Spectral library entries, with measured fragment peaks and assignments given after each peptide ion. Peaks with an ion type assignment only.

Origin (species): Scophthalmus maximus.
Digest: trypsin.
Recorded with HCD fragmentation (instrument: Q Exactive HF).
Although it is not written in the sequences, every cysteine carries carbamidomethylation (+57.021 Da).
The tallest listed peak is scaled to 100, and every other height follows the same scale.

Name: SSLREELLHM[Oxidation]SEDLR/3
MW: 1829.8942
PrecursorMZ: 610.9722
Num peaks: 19
110.071 63 H immonium
175.118 14 y1
288.203 99 y2
420.202 11 y7-CH4SO++
452.198 12 y7++
533.289 23 b9++
589.639 100 p-CH4SO+++
604.957 15 p-H2O+++
605.298 19 p-NH3+++
606.800 11 b10++
619.307 20 y5
702.340 48 b6
766.336 21 y6
772.357 50 b13++
815.429 22 b7
839.403 6 y7-CH4SO
900.511 12 a8
903.384 8 y7
928.511 63 b8
Match probability: 99%